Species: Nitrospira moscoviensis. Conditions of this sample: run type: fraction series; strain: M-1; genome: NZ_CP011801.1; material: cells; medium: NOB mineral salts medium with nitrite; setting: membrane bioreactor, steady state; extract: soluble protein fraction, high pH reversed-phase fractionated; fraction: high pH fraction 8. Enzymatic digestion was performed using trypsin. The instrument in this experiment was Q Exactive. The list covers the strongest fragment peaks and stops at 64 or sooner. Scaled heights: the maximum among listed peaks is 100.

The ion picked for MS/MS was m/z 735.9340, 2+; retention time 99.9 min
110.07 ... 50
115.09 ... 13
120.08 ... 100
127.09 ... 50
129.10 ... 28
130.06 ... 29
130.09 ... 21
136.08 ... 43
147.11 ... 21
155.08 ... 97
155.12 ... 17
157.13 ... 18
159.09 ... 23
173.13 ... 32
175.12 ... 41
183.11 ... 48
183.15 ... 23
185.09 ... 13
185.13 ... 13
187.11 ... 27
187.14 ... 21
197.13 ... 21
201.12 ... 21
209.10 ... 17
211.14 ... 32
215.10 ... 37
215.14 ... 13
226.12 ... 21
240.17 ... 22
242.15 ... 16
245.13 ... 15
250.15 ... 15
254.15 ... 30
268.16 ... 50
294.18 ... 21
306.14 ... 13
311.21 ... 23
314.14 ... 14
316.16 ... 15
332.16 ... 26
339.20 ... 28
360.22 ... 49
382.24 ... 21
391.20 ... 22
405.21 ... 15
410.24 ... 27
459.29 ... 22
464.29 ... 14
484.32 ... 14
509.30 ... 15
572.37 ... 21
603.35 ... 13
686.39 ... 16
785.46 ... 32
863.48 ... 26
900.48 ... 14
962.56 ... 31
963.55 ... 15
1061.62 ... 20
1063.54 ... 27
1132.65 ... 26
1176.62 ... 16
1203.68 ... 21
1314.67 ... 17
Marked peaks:
147.11	y1
360.22	y4
459.29	y5
572.37	y6
863.48	y8
962.56	y9
1061.62	y10
1132.65	y11
1203.68	y12
155.08	b2
268.16	b3
339.20	b4
410.24	b5
509.30	b6
129.10	y1-H2O
130.09	y1-NH3
250.15	b3-H2O
127.09	a2
240.17	a3
311.21	a4
382.24	a5
242.15	internal-AAV
391.20	internal-VYQ
136.08	Imm-Y
Sequence: GPLAAVVYQLVGGVK (confidence 99%)
Calculated monoisotopic mass: 1469.8606 Da; Precursor error: -4.9 ppm; Backbone bonds with an ion: 10 of 14; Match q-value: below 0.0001; Protein: Inosine-5'-monophosphate dehydrogenase (guaB, A0A0K2G9X3); Protein positions: 424-438; Taxon: Nitrospira moscoviensis; Precursor neutral mass: 1469.853 Da; Residues whose order the peaks leave open: G1-P2, Y8-Q9, G12-V14